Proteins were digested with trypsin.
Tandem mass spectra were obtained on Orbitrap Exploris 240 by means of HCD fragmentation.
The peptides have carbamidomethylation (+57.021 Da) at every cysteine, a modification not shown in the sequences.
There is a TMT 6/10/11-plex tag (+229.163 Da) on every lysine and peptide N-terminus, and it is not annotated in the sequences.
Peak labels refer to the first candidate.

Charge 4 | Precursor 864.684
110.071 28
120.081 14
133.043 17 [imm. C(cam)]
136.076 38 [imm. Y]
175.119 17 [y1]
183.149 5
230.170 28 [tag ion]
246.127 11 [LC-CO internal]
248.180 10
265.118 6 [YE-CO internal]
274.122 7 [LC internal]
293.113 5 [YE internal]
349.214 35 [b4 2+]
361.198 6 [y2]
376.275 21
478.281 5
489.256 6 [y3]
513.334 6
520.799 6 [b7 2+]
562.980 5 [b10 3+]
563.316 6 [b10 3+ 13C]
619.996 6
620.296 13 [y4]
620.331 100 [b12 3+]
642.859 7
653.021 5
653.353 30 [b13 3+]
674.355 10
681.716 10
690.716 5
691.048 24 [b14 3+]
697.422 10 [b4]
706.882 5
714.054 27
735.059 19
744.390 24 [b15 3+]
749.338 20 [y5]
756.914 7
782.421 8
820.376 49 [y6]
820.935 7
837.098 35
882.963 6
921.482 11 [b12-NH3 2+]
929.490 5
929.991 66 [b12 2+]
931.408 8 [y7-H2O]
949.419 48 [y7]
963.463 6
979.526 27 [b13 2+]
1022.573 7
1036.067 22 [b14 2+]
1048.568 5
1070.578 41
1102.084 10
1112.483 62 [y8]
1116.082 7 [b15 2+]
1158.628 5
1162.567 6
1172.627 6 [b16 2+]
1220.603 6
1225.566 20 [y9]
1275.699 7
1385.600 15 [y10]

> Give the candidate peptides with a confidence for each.
1. RVPDITECKEGDVLCIYEAEMQWR	99%

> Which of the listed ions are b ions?
b4, b7, b10, b12, b13, b14, b15 and b16.

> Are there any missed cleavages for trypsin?
Cleavage was missed after R1 and K9, for a total of 2.

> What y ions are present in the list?
y1, y2, y3, y4, y5, y6, y7, y8, y9 and y10.

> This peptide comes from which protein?
NADH dehydrogenase [ubiquinone] 1 beta subcomplex subunit 10 (Ndufb10, Q9DCS9), residues 70 to 93.